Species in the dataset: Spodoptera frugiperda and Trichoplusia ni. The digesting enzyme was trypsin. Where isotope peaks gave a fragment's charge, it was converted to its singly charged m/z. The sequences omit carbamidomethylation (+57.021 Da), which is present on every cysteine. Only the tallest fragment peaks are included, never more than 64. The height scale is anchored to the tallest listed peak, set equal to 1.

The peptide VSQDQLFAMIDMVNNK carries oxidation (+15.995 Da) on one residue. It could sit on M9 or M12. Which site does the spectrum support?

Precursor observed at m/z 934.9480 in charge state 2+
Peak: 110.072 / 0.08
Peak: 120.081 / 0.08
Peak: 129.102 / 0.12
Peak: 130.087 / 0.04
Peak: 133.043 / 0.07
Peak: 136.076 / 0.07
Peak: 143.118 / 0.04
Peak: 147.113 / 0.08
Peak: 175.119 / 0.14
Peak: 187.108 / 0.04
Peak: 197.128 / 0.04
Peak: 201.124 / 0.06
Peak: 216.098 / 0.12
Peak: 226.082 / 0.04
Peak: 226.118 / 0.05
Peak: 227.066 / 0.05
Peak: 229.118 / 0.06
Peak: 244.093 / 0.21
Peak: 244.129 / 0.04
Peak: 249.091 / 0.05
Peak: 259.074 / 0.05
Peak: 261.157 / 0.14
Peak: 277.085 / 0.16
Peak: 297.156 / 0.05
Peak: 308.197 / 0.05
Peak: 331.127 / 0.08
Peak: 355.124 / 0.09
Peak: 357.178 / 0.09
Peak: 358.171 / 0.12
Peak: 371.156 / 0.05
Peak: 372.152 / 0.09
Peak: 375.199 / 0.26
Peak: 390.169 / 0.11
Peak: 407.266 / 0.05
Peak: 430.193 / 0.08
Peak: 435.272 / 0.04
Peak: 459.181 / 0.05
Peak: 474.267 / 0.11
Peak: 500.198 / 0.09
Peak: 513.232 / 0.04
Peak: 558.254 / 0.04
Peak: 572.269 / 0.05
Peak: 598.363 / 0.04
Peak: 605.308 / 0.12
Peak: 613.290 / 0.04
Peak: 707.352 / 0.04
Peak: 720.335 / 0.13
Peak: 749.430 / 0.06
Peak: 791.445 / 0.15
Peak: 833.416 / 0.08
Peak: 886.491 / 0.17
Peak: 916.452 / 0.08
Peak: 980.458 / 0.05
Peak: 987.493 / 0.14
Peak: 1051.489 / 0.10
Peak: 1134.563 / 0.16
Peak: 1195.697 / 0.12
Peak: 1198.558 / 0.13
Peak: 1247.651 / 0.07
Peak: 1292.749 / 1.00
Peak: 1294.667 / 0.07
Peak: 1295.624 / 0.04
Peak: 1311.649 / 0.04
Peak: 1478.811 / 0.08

The residue carrying it is M9: VSQDQLFAM[+15.9949]IDMVNNK. What is seen for y5 at 605.308, y6 at 720.335 and y7 at 833.416 fits M9 and does not fit M12.

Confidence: very high, 99%
Ion assignments: 147.113 [y1]; 261.157 [y2]; 375.199 [y3]; 474.267 [y4]; 605.308 [y5]; 720.335 [y6]; 833.416 [y7]; 980.458 [y8]; 1051.489 [y9]; 1198.558 [y10]; 1311.649 [y11]; 187.108 [b2]; 430.193 [b4]; 558.254 [b5]; 129.102 [y1-H2O]; 130.087 [y1-NH3]; 244.129 [y2-NH3]; 358.171 [y3-NH3]; 916.452 [y8-CH4SO]; 987.493 [y9-CH4SO]; 1134.563 [y10-CH4SO]; 1247.651 [y11-CH4SO]; 297.156 [b3-H2O]; 331.127 [int. SQD]; 357.178 [int. DQL]; 372.152 [int. QDQ]; 459.181 [int. SQDQ]; 120.081 [F immonium]